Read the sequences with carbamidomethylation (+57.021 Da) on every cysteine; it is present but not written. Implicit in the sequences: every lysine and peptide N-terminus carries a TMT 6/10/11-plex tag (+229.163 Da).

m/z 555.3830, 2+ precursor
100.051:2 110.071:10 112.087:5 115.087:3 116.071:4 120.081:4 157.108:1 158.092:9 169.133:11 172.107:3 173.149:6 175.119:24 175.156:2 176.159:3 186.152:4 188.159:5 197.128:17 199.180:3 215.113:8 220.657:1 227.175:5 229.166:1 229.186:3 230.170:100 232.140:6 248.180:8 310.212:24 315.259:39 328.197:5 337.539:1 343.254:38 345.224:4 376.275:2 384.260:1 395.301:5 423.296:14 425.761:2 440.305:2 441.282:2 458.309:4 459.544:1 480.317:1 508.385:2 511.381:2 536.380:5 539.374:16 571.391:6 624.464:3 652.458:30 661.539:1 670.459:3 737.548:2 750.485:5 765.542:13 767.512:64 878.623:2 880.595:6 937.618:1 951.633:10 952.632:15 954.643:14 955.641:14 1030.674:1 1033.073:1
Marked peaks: y1 175.119, y2 232.140, y3 345.224, y4 458.309, y5 571.391, y6 670.459, y7 767.512, y7++ 384.260, b1 343.254, b2 440.305, b3 539.374, b4 652.458, b5 765.542, b6 878.623, y1-H2O 157.108, y1-NH3 158.092, y2-NH3 215.113, y3-NH3 328.197, y4-NH3 441.282, y7-NH3 750.485, a1 315.259, a3 511.381, a4 624.464, a5 737.548, int PV-CO 169.133, int PV 197.128, int LL-CO 199.180, int LL 227.175, int PVL 310.212, int PVLL 423.296, int PVLLL 536.380, imm(R-NH3) 112.087, whole tag 230.170
Suggested sequence: LPVLLLGR
Estimated confidence: confident, 99%
Alternative assignments: none
Modifications: only the fixed ones; Share of listed intensity explained: 77%; Backbone bonds with an ion: 7 of 7; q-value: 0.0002; Measured neutral mass: 1108.751 Da

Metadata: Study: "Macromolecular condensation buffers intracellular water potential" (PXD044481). The sample originates from Mus musculus. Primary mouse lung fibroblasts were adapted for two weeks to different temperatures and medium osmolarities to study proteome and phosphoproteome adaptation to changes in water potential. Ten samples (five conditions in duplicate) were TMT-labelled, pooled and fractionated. Sample conditions: material: primary lung fibroblasts; tmt channels: control, hypoosmotic, hyperosmotic, low temperature, high temperature (duplicates) mixed in one run. Peptides were generated by digestion with trypsin. The mass spectrometer used was Q Exactive, with HCD as the fragmentation method.